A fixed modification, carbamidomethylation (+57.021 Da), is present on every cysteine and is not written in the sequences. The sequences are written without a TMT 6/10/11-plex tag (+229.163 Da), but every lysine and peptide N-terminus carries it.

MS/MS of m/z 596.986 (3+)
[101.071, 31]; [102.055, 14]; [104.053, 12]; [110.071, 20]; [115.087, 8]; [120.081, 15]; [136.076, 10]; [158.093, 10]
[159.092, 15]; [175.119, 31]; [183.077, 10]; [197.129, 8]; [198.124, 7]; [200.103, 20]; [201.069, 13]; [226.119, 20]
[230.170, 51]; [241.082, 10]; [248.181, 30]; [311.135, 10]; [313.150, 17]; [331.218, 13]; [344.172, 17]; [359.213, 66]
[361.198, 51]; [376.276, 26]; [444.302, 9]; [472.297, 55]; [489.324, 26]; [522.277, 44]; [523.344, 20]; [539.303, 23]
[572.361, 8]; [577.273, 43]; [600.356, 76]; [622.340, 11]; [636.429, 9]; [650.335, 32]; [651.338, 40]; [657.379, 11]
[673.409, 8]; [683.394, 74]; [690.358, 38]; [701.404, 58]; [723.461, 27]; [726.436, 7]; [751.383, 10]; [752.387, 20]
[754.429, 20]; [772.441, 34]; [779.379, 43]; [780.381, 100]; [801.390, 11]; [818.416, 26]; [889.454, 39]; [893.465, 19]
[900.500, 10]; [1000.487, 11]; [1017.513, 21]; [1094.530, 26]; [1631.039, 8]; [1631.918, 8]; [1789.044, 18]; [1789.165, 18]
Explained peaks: {"101.071": "immonium Q", "102.055": "immonium E", "158.093": "y1-NH3", "159.092": "immonium W", "175.119": "y1", "200.103": "int AQ", "230.170": "tag ion", "331.218": "a1", "344.172": "y2-NH3", "359.213": "b1", "361.198": "y2", "444.302": "a2", "472.297": "b2", "572.361": "a3", "577.273": "y4", "600.356": "b3", "673.409": "a4", "683.394": "b4-H2O", "690.358": "y5", "701.404": "b4", "754.429": "b5-H2O", "772.441": "b5", "801.390": "y6-NH3", "818.416": "y6", "889.454": "y7", "900.500": "b6", "1000.487": "y8-NH3", "1017.513": "y8"}
Peptide call: ELQTAQAQLSEWR, 0.99
Modifications: only the fixed ones
Molecular formula: C75[13C]4H126N21[15N]O25
Theoretical neutral mass: 1787.9369 Da
Share of listed intensity explained: 54%
Cleavages seen: 11 of 12
Taxon: Homo sapiens
Neutral mass: 1787.936 Da

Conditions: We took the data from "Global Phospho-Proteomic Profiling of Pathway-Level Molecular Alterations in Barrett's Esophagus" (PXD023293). Taxon: Homo sapiens. Digestion protease: trypsin. Mass spectrometer: Q Exactive HF-X. Processing: isotope clusters collapsed and converted to charge 1; other peaks left as measured.